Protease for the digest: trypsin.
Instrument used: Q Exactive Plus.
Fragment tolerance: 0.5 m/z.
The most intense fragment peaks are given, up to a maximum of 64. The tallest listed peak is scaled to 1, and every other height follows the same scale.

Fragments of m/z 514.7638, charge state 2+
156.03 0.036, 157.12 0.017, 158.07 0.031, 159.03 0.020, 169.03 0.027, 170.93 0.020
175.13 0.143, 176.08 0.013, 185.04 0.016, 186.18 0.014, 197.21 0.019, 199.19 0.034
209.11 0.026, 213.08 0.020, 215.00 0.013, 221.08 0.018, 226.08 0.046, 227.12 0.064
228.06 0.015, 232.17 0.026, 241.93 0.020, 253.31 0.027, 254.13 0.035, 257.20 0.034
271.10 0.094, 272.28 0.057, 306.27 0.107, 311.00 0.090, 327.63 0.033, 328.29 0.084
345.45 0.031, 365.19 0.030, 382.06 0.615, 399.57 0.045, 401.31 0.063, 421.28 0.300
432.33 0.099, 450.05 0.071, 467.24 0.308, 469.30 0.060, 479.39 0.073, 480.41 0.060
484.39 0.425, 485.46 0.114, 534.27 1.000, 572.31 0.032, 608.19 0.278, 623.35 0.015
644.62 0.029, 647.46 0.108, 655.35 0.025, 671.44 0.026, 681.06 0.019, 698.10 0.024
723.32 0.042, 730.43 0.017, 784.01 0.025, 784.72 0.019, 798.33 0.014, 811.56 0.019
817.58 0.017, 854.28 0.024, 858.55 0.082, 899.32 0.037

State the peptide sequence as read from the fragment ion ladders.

Given a precursor m/z of 514.7638 and a charge of 2+, the neutral mass equals 1027.513 Da.

y series, read from the C-terminus, starting from water plus a proton (19.018):
y1 175.13: +156.11 = R
y2 306.27: +131.14 = M
y3 421.28: +115.01 = D
y4 534.27: +112.99 = L/I
y5 647.46: +113.19 = L/I
Spacing between the final y ion and MH+: 381.06 = an unresolved gap

The b ions, taken from the N-terminus, build up from a proton (1.007):
b(n) 311.00: +309.99 = tentatively F + Y, or M(+15.99) + Y, order unknown
b(n) 382.06: +71.06 = A
b(n) 608.19: +226.13 = tentatively E + P, or L/I + L/I, order unknown
b(n) 723.32: +115.13 = D
b(n) 854.28: +130.96 = M
(MH+ - H2O) less the final b ion: 156.23 = R

Result: [gap 309.99]ALLDMR, incomplete where a mass is shown. L is written for L/I.

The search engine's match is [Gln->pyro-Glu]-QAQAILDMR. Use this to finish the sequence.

309.99 Da is [Gln->pyro-Glu]-QAQ, whose residues add up to 310.128.
Calculated mass 1027.512 Da; observed 1027.513 Da.

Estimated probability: 99%
Assigned peaks: y1 at 175.13; y2 at 306.27; y3 at 421.28; y4 at 534.27; y5 at 647.46; b3 at 311.00; b4 at 382.06; b6 at 608.19; b7 at 723.32; b8 at 854.28; y1-NH3 at 158.07; b4-NH3 at 365.19